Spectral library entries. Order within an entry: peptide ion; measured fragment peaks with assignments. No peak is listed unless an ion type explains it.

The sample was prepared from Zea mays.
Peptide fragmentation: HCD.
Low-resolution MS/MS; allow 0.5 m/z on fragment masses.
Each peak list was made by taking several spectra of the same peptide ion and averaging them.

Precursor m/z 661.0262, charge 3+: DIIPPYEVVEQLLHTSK
> 201.18:72 a2
> 211.19:3 b2-H2O
> 335.27:8 y3
> 454.28:5 y4-H2O
> 472.34:13 y4
> 473.39:2 y4 M+1
> 547.51:10 y14(3+)
> 585.47:6 y5
> 698.54:6 y6
> 723.64:3 y12(2+)
> 772.22:15 y13(2+)
> 811.75:18 y14-H2O(2+)
> 820.72:100 y14(2+)
> 826.61:2 y7
> 827.53:1 y7 M+1
> 877.26:3 y15(2+)
> 955.59:7 y8
> 956.67:2 y8 M+1
> 1054.70:8 y9
> 1153.79:5 y10
> 1154.84:2 y10 M+1
> 1282.93:4 y11
> 1445.84:3 y12
> 1446.90:2 y12 M+1
> 1542.94:6 y13
> 1543.96:4 y13 M+1
Est. probability: 99%

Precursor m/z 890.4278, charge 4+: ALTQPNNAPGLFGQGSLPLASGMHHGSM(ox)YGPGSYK
> 136.04:8 Y immonium
> 157.20:10 a2
> 185.12:10 b2
> 268.25:8 b3-H2O
> 396.35:8 b4-H2O
> 397.24:17 y3
> 414.29:7 b4
> 551.38:17 y5
> 600.38:9 y11(2+)
> 608.28:14 y6
> 625.42:6 b6
> 722.36:6 b7-NH3
> 792.49:9 b8-H2O
> 806.52:12 y15(2+)
> 810.37:25 b8
> 842.10:18 y16(2+)
> 898.63:9 y17(2+)
> 917.40:22 y27(3+)
> 937.97:11 y18-H2O(2+)
> 947.18:100 y18(2+)
> 964.59:14 b10
> 1046.88:9 b22(2+) or y20(2+)
> 1060.62:11 b11-NH3
> 1062.50:10 y10
> 1066.70:8 y21-H2O(2+)
> 1075.76:33 y21(2+)
> 1077.62:12 b11
> 1078.60:6 b11 M+1
> 1167.95:11 y23(2+)
> 1199.56:8 y11
> 1224.73:6 b12
> 1241.77:6 y24(2+)
> 1375.47:9 y27(2+)
Est. probability: 98%

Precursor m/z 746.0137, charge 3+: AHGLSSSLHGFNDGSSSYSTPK
> 136.01:26 Y immonium
> 147.14:10 y1
> 181.14:29 a2
> 209.16:100 b2
> 226.20:14 y2-H2O
> 244.21:60 y2
> 266.17:28 b3
> 345.30:11 y3
> 351.31:6 a4
> 379.27:14 b4
> 414.24:5 y4-H2O
> 432.30:8 y4
> 474.26:11 b10(2+)
> 595.47:6 y5
> 622.44:5 b7-H2O
> 662.50:5 b13(2+)
> 664.48:8 y6-H2O
> 682.49:22 y6
> 683.42:6 y6 M+1
> 722.73:36 y21(3+)
> 725.63:10 b15-H2O(2+)
> 733.53:9 y14-H2O(2+)
> 734.64:56 b15(2+)
> 740.42:10 parent-H2O(3+)
> 742.61:28 y14(2+)
> 753.48:12 b8
> 769.46:8 y7
> 812.64:8 b17-H2O(2+)
> 821.53:5 b17(2+)
> 856.48:6 y8
> 862.50:6 a9
> 913.53:22 y9
> 914.55:8 y9 M+1
> 929.67:18 y18(2+)
> 946.65:5 b19(2+)
> 985.93:5 y19(2+)
> 1014.73:69 y20(2+)
> 1028.58:11 y10
> 1142.55:16 y11
> 1143.56:7 y11 M+1
> 1289.64:9 y12
> 1290.68:5 y12 M+1
> 1346.65:33 y13
> 1347.68:21 y13 M+1
> 1483.73:7 y14
> 1484.69:5 y14 M+1
Est. probability: 99%

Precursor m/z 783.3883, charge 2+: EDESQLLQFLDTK
> 147.12:30 y1
> 227.10:58 b2-H2O
> 230.19:17 y2-H2O
> 245.06:31 b2
> 248.17:75 y2
> 356.20:43 b3-H2O
> 363.20:57 y3
> 374.25:28 b3
> 376.30:12 y6(2+)
> 443.25:30 b4-H2O
> 476.30:40 y4
> 477.33:15 y4 M+1
> 571.32:31 b5-H2O
> 605.39:10 y5-H2O
> 623.42:64 y5
> 624.42:16 y5 M+1
> 684.38:27 b6-H2O
> 702.41:16 b6
> 751.46:55 y6
> 752.50:16 y6 M+1
> 864.59:100 y7
> 865.60:35 y7 M+1
> 977.64:76 y8
> 978.59:32 y8 M+1
> 1105.80:22 y9
> 1192.83:26 y10
> 1193.77:11 y10 M+1
Est. probability: 99%